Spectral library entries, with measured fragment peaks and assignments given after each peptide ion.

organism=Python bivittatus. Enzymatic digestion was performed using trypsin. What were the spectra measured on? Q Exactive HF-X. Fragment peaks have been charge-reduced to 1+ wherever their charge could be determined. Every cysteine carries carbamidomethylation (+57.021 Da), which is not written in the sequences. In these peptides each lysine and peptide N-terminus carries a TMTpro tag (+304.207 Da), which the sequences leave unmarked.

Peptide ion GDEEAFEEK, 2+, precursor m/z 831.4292
[
110.072 ... 17
120.081 ... 12 "imm F"
136.076 ... 32
173.150 ... 23
175.119 ... 11
175.156 ... 13
179.170 ... 24
230.170 ... 205
232.177 ... 36
233.180 ... 77
248.194 ... 11
305.215 ... 124 "tag ion"
323.225 ... 24
362.236 ... 48 "b1"
380.247 ... 11
388.289 ... 50
451.320 ... 215 "y1"
477.263 ... 187 "b2"
538.352 ... 14
562.352 ... 19 "y2-18"
578.311 ... 27 "a3"
580.363 ... 150 "y2"
606.306 ... 82 "b3"
691.396 ... 19 "y3-18"
707.354 ... 38 "a4"
709.406 ... 111 "y3"
735.349 ... 189 "b4"
772.392 ... 11
778.392 ... 24 "a5"
806.386 ... 179 "b5"
856.474 ... 118 "y4"
925.458 ... 41 "a6"
927.512 ... 93 "y5"
953.455 ... 128 "b6"
1029.475 ... 20
1038.541 ... 16 "y6-18"
1054.501 ... 15 "a7"
1056.419 ... 15
1056.554 ... 44 "y6"
1082.496 ... 140 "b7"
1167.584 ... 16 "y7-18"
1183.546 ... 12 "a8"
1185.597 ... 68 "y7"
1202.525 ... 14
1211.540 ... 112 "b8"
1229.551 ... 29
1268.539 ... 17
1276.566 ... 25
1300.623 ... 18 "y8"
1351.618 ... 11
1357.644 ... 55
1414.673 ... 12
1429.680 ... 32
1432.689 ... 53
1482.698 ... 52
1487.713 ... 102
1500.714 ... 369
1505.729 ... 712
1530.714 ... 18
1533.725 ... 15
1643.841 ... 44
1661.852 ... 1000 "precursor"
]
Match confidence: 99%

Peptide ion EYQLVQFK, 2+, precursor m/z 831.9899
[
110.072 ... 66
120.081 ... 40 "imm F"
136.076 ... 68 "imm Y"
169.134 ... 10
173.150 ... 22
175.119 ... 36
178.166 ... 21
179.170 ... 27
222.157 ... 26
228.134 ... 12 "internal VQ"
230.170 ... 247
232.177 ... 63
233.180 ... 98
242.150 ... 11 "internal QL"
248.194 ... 12
276.134 ... 12 "internal QF"
276.217 ... 15
288.204 ... 12
292.129 ... 25 "internal YQ"
305.214 ... 185 "tag ion"
323.225 ... 91
369.226 ... 46
376.289 ... 12
388.288 ... 63
390.304 ... 47
404.283 ... 17
405.214 ... 26 "internal YQL"
406.262 ... 65 "a1"
418.298 ... 97
434.257 ... 352 "b1"
436.735 ... 10
445.741 ... 10
450.318 ... 17
451.320 ... 424 "y1"
475.323 ... 22
504.283 ... 12 "internal YQLV"
505.330 ... 42
548.374 ... 15
549.285 ... 12
552.367 ... 33
569.326 ... 51 "a2"
582.322 ... 13
597.321 ... 152 "b2"
598.389 ... 311 "y2"
614.348 ... 24
618.415 ... 28
635.405 ... 26
647.440 ... 15
669.393 ... 21
697.385 ... 59 "a3"
699.403 ... 11
706.441 ... 23
708.436 ... 39 "y3-18"
709.421 ... 103 "y3-17"
719.424 ... 15
725.379 ... 407 "b3"
726.448 ... 333 "y3"
737.490 ... 15
765.484 ... 32
794.474 ... 14
810.468 ... 79 "a4"
822.985 ... 19 "precursor-18^2"
825.516 ... 209 "y4"
834.501 ... 25
838.464 ... 437 "b4"
893.546 ... 32
909.538 ... 51 "a5"
937.532 ... 393 "b5"
938.600 ... 112 "y5"
954.557 ... 45
964.578 ... 25
981.568 ... 14
1028.715 ... 42
1037.595 ... 22 "a6"
1047.616 ... 11
1049.633 ... 21 "y6-17"
1065.589 ... 241 "b6"
1066.672 ... 29
1067.662 ... 17
1073.601 ... 16
1168.673 ... 14
1181.684 ... 29
1184.661 ... 27 "a7"
1203.649 ... 14
1212.659 ... 84 "b7"
1229.724 ... 63 "y7"
1358.767 ... 40
1430.797 ... 31
1433.810 ... 39
1438.839 ... 40
1442.855 ... 129
1484.811 ... 66
1488.826 ... 61
1491.813 ... 10
1501.834 ... 405
1506.851 ... 667
1598.977 ... 165
1645.947 ... 78
1662.974 ... 1000 "precursor"
2339.161 ... 14
]
Match confidence: 99%

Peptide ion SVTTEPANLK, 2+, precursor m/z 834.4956
[
110.072 ... 13
138.055 ... 13
175.119 ... 16
179.170 ... 16
186.076 ... 13
204.087 ... 27
230.170 ... 120
232.177 ... 28
233.180 ... 55
274.092 ... 44
283.140 ... 16 "internal PAN"
292.103 ... 14
305.214 ... 99 "tag ion"
323.225 ... 23
345.145 ... 17
364.251 ... 12 "a1"
388.289 ... 41
392.246 ... 134 "b1"
406.262 ... 28
418.298 ... 16
451.320 ... 245 "y1"
463.320 ... 24 "a2"
473.204 ... 16
473.305 ... 31 "b2-18"
491.315 ... 98 "b2"
548.374 ... 14
564.369 ... 10 "a3"
564.404 ... 93 "y2"
574.353 ... 11 "b3-18"
592.362 ... 82 "b3"
605.395 ... 47
617.374 ... 11
662.368 ... 25
675.399 ... 24 "b4-18"
678.447 ... 67 "y3"
686.401 ... 31
689.412 ... 10
690.418 ... 12
691.418 ... 33
692.463 ... 22
693.411 ... 61 "b4"
748.361 ... 36
749.486 ... 19 "y4"
776.451 ... 10
778.427 ... 17
791.410 ... 44
791.533 ... 11
794.458 ... 43 "a5"
804.443 ... 50 "b5-18"
822.453 ... 280 "b5"
825.490 ... 32 "precursor-18^2"
846.536 ... 381 "y5"
876.420 ... 12
877.425 ... 17
919.506 ... 16 "b6"
920.593 ... 11
948.538 ... 15
957.567 ... 19 "y6-18"
975.490 ... 14
975.580 ... 42 "y6"
976.493 ... 17
990.542 ... 41 "b7"
1076.633 ... 45 "y7"
1103.545 ... 12
1104.587 ... 68 "b8"
1147.664 ... 12
1177.675 ... 67 "y8"
1217.668 ... 65 "b9"
1235.678 ... 11
1276.746 ... 25 "y9"
1363.772 ... 29
1435.803 ... 19
1438.818 ... 38
1489.823 ... 50
1493.844 ... 44
1506.840 ... 273
1511.857 ... 436
1552.913 ... 76
1623.959 ... 14
1650.962 ... 54
1667.980 ... 1000 "precursor"
]
Match confidence: 99%

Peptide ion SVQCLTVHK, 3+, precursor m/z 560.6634
[
110.072 ... 330 "imm H"
116.017 ... 18
156.077 ... 39
166.061 ... 24
173.128 ... 23
175.119 ... 67
197.128 ... 19 "internal LT-18"
198.087 ... 20
209.140 ... 14 "internal VH-28"
215.139 ... 19 "internal LT"
230.170 ... 97
232.177 ... 22
233.180 ... 47
237.134 ... 25 "internal VH"
237.155 ... 13
246.127 ... 32 "internal CL-28"
248.194 ... 15
274.121 ... 19 "internal CL"
289.096 ... 15 "internal QC"
290.182 ... 17
296.196 ... 14
304.231 ... 17
305.214 ... 229 "tag ion"
323.225 ... 23
357.159 ... 108 "internal CLT-18"
374.235 ... 18
375.170 ... 27 "internal CLT"
388.288 ... 104
390.304 ... 187
392.246 ... 148 "b1"
418.299 ... 330
427.241 ... 53
432.255 ... 17
433.261 ... 37
450.317 ... 18
451.320 ... 564 "y1"
461.304 ... 17
463.320 ... 34 "a2"
473.305 ... 30 "b2-18"
491.315 ... 273 "b2"
508.341 ... 46
542.311 ... 36
545.323 ... 18
547.328 ... 47
548.373 ... 103
570.368 ... 67 "y2-18"
588.379 ... 1000 "y2"
591.379 ... 35 "a3"
605.394 ... 48
619.373 ... 597 "b3"
636.400 ... 71
687.447 ... 186 "y3"
688.395 ... 249
702.447 ... 256
703.450 ... 278
751.411 ... 121 "a4"
754.921 ... 13
762.377 ... 12 "b4-17"
779.404 ... 420 "b4"
788.495 ... 157 "y4"
801.479 ... 44
864.494 ... 39 "a5"
892.488 ... 122 "b5"
901.580 ... 34 "y5"
949.505 ... 35
959.605 ... 47
963.625 ... 14
964.627 ... 20
965.547 ... 22 "a6"
965.620 ... 32
975.525 ... 180 "b6-18"
993.536 ... 208 "b6"
1046.602 ... 17
1061.610 ... 41 "y6"
1064.608 ... 14 "a7"
1069.525 ... 13
1074.598 ... 58 "b7-18"
1080.616 ... 14
1092.607 ... 44 "b7"
1120.743 ... 150
1172.648 ... 13 "y7-17"
1229.661 ... 17 "b8"
1247.675 ... 23
1288.738 ... 13 "y8"
1295.691 ... 14
1342.679 ... 24
1346.709 ... 14
1352.712 ... 21
1359.704 ... 61
1361.700 ... 22
1365.729 ... 21
1366.726 ... 36
1369.737 ... 25
1370.739 ... 43
1450.807 ... 15
1519.839 ... 202
1523.852 ... 173
1635.957 ... 23
1661.963 ... 24
1679.973 ... 161 "precursor"
]
Match confidence: 99%

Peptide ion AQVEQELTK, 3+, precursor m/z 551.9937
[
110.072 ... 33
147.076 ... 20
152.107 ... 10
175.119 ... 15
187.144 ... 16 "internal LT-28"
195.076 ... 20
197.128 ... 21 "internal LT-18"
201.123 ... 15 "internal VE-28"
212.103 ... 29
213.087 ... 17
215.139 ... 59 "internal LT"
223.071 ... 19
229.118 ... 59 "internal VE"
230.114 ... 41 "internal EQ-28"
230.170 ... 86
232.177 ... 15
233.180 ... 38
238.661 ... 29
240.098 ... 202 "internal EQ-18"
241.082 ... 122
243.134 ... 11 "internal EL"
258.108 ... 196 "internal EQ"
288.204 ... 12
305.214 ... 97 "tag ion"
323.224 ... 32
324.119 ... 15
326.171 ... 17
348.257 ... 36 "a1"
352.114 ... 60
357.176 ... 19 "internal QVE"
369.140 ... 27 "internal EQE-18"
370.124 ... 23
376.251 ... 266 "b1"
387.151 ... 14 "internal EQE"
388.288 ... 40
393.278 ... 60
419.193 ... 12
450.318 ... 10
451.320 ... 481 "y1"
476.315 ... 60 "a2"
503.307 ... 21
504.310 ... 1000 "b2"
508.342 ... 17
534.357 ... 35 "y2-18"
558.357 ... 52
562.352 ... 31
575.384 ... 116 "a3"
586.352 ... 50 "b3-17"
602.374 ... 13
603.379 ... 758 "b3"
647.441 ... 38 "y3-18"
665.452 ... 216 "y3"
704.426 ... 57 "a4"
732.421 ... 588 "b4"
749.448 ... 23
758.473 ... 24
776.483 ... 46 "y4-18"
794.495 ... 77 "y4"
832.485 ... 21 "a5"
860.480 ... 131 "b5"
887.515 ... 12
904.541 ... 28 "y5-18"
905.528 ... 23 "y5-17"
922.553 ... 17 "y5"
961.527 ... 27 "a6"
972.498 ... 18 "b6-17"
989.522 ... 206 "b6"
]
Match confidence: 99%

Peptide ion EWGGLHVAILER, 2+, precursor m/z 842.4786
[
110.072 ... 111 "imm H"
112.087 ... 12 "imm R-17"
116.071 ... 11
120.081 ... 12
136.076 ... 14
138.055 ... 16
158.092 ... 12 "y1-17"
173.150 ... 11
175.119 ... 137 "y1"
179.170 ... 11
230.170 ... 67
232.177 ... 13
233.180 ... 31
237.134 ... 11
304.162 ... 10 "y2"
305.214 ... 65 "tag ion"
308.172 ... 16 "internal GLH"
323.225 ... 67
388.288 ... 13
400.219 ... 12 "y3-17"
406.262 ... 46 "a1"
417.247 ... 33 "y3"
418.298 ... 12
421.256 ... 12 "internal LHVA"
434.257 ... 154 "b1"
451.320 ... 45
492.764 ... 62 "b6^2"
530.330 ... 23 "y4"
535.300 ... 10
551.274 ... 11
592.342 ... 14 "a2"
601.367 ... 52 "y5"
620.335 ... 29 "b2"
650.341 ... 15
700.436 ... 37 "y6"
734.379 ... 50 "b4"
779.430 ... 53
819.470 ... 14 "a5"
820.469 ... 34 "y7-17"
830.406 ... 14
833.976 ... 18
837.493 ... 25 "y7"
838.496 ... 29
847.463 ... 50 "b5"
848.467 ... 58
923.456 ... 18
926.466 ... 15
928.474 ... 19
956.527 ... 36 "a6"
984.523 ... 19 "b6"
985.525 ... 134
994.490 ... 12
999.507 ... 33
1007.598 ... 27 "y9"
1055.596 ... 11 "a7"
1065.624 ... 93
1077.592 ... 12
1083.590 ... 82 "b7"
1107.576 ... 13
1111.591 ... 23
1113.592 ... 15
1154.627 ... 160 "b8"
1225.678 ... 14
1233.679 ... 15 "y11-17"
1251.703 ... 232
1267.713 ... 25 "b9"
1349.704 ... 17
1354.716 ... 52
1372.738 ... 16
1380.746 ... 26
1437.768 ... 10
1452.780 ... 41
1455.793 ... 53
1463.784 ... 18
1468.799 ... 28
1506.792 ... 71
1511.809 ... 177
1523.816 ... 495
1528.832 ... 1000
1552.810 ... 21
1555.824 ... 65
1667.924 ... 22
1684.953 ... 527
]
Match confidence: 99%